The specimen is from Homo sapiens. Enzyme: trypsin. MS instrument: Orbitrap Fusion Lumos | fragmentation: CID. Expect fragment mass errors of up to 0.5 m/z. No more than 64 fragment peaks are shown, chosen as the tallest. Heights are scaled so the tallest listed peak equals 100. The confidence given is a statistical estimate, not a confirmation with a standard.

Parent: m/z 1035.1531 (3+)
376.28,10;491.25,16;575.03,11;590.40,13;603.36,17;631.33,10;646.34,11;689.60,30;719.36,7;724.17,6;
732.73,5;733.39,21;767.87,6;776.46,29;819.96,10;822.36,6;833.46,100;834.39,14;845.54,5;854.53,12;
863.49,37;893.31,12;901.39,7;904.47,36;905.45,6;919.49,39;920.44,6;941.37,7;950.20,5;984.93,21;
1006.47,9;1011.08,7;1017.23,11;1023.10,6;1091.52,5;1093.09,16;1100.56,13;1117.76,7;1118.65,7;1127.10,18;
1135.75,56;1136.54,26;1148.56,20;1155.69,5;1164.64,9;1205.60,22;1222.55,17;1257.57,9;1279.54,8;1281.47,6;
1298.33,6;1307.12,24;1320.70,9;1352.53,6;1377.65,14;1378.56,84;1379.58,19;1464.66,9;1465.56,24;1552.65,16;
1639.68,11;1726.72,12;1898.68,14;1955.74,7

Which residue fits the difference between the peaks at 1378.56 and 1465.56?
gap=87.00; residue=serine (S); residue mass=87.03

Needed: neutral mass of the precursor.
3102.437 Da, obtained as 3 × (m/z − 1.00728).

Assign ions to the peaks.
y1 (376.28), y2 (491.25), y3 (590.40), y4 (719.36), y6 (833.46), y7 (904.47), y9 (1148.56), y9²⁺ (575.03), y10 (1205.60), y10²⁺ (603.36), y11 (1320.70), y12 (1377.65), y12²⁺ (689.60), y13 (1464.66), y13²⁺ (732.73), y15²⁺ (819.96), y16²⁺ (863.49), y19²⁺ (984.93), y21²⁺ (1093.09), b4 (646.34), b6 (919.49), b7 (1006.47), b9 (1222.55), b10 (1279.54), b11 (1378.56), b12 (1465.56), b13 (1552.65), b14 (1639.68), b15 (1726.72), b17 (1898.68), b17²⁺ (950.20), b18 (1955.74), b20²⁺ (1100.56), b21²⁺ (1135.75), b22²⁺ (1164.64), b24²⁺ (1257.57), b25²⁺ (1307.12), y16-H2O²⁺ (854.53), b6-H2O (901.39), b20-H2O²⁺ (1091.52), b21-H2O²⁺ (1127.10), b22-H2O²⁺ (1155.69), y5 or y14²⁺ (776.46), y6 iso1 (834.39), y7 iso1 (905.45), b6 iso1 (920.44), b11 iso1 (1379.58)

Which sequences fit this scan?
[TMT6plex]-SEEASWSESGVSSSSGDGPFAGGEVDK[TMT6plex] [99%]